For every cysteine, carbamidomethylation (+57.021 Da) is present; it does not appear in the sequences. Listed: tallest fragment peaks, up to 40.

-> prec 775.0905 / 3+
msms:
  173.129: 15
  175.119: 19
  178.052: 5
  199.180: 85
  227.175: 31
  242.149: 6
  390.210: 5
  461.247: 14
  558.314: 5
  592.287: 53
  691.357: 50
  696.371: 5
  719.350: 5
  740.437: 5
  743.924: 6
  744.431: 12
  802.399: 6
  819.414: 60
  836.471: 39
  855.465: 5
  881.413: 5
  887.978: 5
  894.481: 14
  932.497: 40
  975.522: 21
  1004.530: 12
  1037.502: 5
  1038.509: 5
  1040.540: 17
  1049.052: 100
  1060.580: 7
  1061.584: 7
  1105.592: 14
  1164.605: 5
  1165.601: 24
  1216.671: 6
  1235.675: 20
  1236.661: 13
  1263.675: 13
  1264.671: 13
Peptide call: LIFYDLRGEGVKLQVMATNR (confident)
Mods: none
Calculated monoisotopic mass: 2322.2518 Da
Precursor error: -0.9 ppm
Matched intensity: 79%
Bonds covered: 13 of 19
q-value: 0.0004
Measured neutral mass: 2322.250 Da
Fragment matches: y1 (175.119), a2 (199.180), b2 (227.175), internal-LQ (242.149), y3 (390.210), y4 (461.247), y5 (592.287), y6 (691.357), b13-H2O²⁺ (743.924), y7 (819.414), y15²⁺ (836.471), y8 (932.497), y17²⁺ (975.522), y18-NH3²⁺ (1040.540), y18²⁺ (1049.052), y19²⁺ (1105.592), b10 (1164.605), a11 (1235.675), b11 (1263.675), b11 13C (1264.671)

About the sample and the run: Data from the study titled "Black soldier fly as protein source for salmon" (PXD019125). Species sampled: Salmo salar. Recorded for this sample: material: skin mucus; time: 7 weeks of feeding. The digest was prepared with trypsin. Tandem mass spectra were obtained on Q Exactive by means of HCD fragmentation.